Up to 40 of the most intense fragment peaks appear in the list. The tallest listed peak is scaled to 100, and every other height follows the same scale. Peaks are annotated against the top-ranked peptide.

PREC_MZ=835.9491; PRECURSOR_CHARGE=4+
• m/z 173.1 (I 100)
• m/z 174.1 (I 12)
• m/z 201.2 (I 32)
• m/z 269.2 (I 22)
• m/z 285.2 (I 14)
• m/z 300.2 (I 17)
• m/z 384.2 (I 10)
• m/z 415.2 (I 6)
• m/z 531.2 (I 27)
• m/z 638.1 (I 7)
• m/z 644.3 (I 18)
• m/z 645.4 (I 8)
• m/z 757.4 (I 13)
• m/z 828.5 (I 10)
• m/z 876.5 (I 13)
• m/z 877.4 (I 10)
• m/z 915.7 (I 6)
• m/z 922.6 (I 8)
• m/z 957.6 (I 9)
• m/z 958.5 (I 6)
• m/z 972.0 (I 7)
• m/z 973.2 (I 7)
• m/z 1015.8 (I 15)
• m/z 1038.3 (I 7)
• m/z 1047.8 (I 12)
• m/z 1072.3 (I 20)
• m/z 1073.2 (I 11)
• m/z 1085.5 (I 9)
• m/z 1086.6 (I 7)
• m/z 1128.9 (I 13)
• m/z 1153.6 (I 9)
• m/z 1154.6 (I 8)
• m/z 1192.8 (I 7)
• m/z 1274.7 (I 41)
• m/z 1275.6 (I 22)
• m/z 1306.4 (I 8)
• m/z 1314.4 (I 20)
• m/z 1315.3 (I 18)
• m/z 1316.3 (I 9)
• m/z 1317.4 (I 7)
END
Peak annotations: 173.1 -> a2+ | 201.2 -> b2+ | 531.2 -> y4+ | 269.2 -> y2+ | 1072.3 -> b18++ | 1314.4 -> y22++ | 644.3 -> y5+ | 300.2 -> b3+ | 1015.8 -> b17++ | 876.5 -> y22+++ | 757.4 -> y6+ | 1128.9 -> b19++ | 1047.8 -> y26+++ | 384.2 -> y3+ | 828.5 -> y7+ | 957.6 -> y8+ | 1085.5 -> y9+ | 1153.6 -> b10+ | 645.4 -> y5+ iso1 | 1154.6 -> b10+ iso1 | 1086.6 -> y9+ iso1 | 1192.8 -> b20++ | 1038.3 -> y17++ | 415.2 -> b4+ | 958.5 -> y8+ iso1
Top hit: SIVDYK[+8.0142]PNLDLLEQQHQLIQEALIFDNK[+8.0142]
Match confidence: 99%
Also possible: none
Modifications: a heavy SILAC label on K6 and a heavy SILAC label on K28
Precursor neutral mass: 3339.767 Da
Order taken from the database: S1-I2, Y5-K6, P7-D10, L12-Q17, N27-K28

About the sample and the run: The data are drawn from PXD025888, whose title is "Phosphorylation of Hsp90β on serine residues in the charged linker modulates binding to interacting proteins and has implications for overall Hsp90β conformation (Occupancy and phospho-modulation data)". Species: Homo sapiens. Acquisition instrument: Orbitrap Fusion. Fragment tolerance: 0.5 m/z.